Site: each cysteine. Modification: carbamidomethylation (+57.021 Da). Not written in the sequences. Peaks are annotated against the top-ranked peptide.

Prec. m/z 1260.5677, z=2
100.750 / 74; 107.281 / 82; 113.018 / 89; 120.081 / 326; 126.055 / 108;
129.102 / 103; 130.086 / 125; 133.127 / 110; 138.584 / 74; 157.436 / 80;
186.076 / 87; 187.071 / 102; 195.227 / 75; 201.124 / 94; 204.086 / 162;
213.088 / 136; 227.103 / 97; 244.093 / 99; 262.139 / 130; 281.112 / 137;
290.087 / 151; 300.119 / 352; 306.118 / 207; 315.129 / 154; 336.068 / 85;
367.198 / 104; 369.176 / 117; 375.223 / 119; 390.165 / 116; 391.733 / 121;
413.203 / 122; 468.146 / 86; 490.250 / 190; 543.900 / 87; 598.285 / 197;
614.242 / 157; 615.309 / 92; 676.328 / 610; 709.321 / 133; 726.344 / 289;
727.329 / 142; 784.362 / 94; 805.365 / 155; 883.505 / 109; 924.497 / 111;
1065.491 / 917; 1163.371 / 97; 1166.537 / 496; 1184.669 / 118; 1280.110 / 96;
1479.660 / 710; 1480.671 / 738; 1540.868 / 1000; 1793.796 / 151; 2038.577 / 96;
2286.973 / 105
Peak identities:
ion	m/z
y(2) +DK	262.139
y(3) +L	375.223
y(4) +D	490.250
y(5) +W	676.328
y(6) +E	805.365
y(8) +PY	1065.491
y(9) +T	1166.537
y(12) +PTD	1479.660
b(4)	315.129
b(7) +PDS	614.242
b(8) +L	727.329
y(1)-H2O	129.102
y(1)-NH3	130.086
b(8)-H2O	709.321
internal-GGE	244.093
internal-PDS	300.119
internal-PYE	390.165
internal-PDSL	413.203
internal-PDSLGQ	598.285
y(12) M+1	1480.671
Hits:
  AGGEPDSLGQQPTDTPYEWDLDK selected as M+1 | 0.80
Neutral mass: 2519.121 Da (M+1 peak)

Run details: Origin (species): Homo sapiens. Fragment ions were generated by HCD.